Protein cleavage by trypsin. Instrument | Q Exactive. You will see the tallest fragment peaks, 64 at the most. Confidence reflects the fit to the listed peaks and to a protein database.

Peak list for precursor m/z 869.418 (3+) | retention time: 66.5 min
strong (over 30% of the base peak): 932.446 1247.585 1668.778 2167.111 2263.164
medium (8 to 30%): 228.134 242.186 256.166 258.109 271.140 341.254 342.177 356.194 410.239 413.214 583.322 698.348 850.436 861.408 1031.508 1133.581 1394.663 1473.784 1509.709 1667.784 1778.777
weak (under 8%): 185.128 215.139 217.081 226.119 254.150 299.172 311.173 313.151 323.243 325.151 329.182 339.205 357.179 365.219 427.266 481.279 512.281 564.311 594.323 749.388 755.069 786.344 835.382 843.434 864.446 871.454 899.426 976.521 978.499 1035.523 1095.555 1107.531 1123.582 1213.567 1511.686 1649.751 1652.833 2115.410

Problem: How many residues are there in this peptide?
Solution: Number of residues: 25.

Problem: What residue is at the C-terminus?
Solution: K, lysine.

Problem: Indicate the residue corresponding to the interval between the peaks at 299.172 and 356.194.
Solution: Here the gap is 57.022, a match for glycine (G) with its residue mass of 57.021.

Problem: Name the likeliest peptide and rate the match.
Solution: ALNGVAADVQGTDFSEVAYDAVHEK (near certain)

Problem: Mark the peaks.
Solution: 185.128 [b_2], 228.134 [int GVA], 258.109 [int AAD], 271.140 [int NGV], 299.172 [b_3], 342.177 [int NGVA], 356.194 [b_4], 357.179 [int VAAD], 413.214 [y_3], 512.281 [y_4], 583.322 [y_5], 698.348 [y_6], 861.408 [y_7], 932.446 [y_8], 978.499 [b_11-H2O], 1031.508 [y_9], 1247.585 [y_11], 1394.663 [y_12], 1509.709 [y_13], 1649.751 [y_15-H2O], 1778.777 [y_16-NH3]

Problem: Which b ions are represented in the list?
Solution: b2, b3 and b4.

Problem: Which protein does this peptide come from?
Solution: Cofilin (COF1, A0A1D8PMW6), residues 111 to 135.